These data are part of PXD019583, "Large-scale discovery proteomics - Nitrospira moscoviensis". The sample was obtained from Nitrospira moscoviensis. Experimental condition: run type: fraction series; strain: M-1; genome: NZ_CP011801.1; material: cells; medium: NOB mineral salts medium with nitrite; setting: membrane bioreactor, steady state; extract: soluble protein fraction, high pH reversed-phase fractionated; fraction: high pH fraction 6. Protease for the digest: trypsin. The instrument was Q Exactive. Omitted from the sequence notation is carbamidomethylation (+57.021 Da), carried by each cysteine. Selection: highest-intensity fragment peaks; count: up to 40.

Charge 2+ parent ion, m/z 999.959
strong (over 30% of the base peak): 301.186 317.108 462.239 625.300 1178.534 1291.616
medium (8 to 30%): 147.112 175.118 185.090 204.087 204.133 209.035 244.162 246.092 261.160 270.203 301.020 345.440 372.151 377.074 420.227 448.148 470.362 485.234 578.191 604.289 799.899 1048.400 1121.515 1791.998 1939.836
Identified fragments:
ion	m/z
y3	301.19
y12	1178.53
internal SDN	317.11
y13	1291.62
y6	604.29
internal SDNM	448.15
y2	204.13
y1	147.11
y11	1121.52
Suggested sequence: ISDNMFLGANNAFSSEPGK
Reliability: 90%
Formula: C86H131N23O30S | Share of listed intensity explained: 43% | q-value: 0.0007 | From protein: Aconitate hydratase A (acnA, A0A0K2G845) | Location: 584-602 | Organism: Nitrospira moscoviensis | Measured neutral mass: 1997.903 Da | Order taken from the database: I1-F6, A9-F13, S14-E16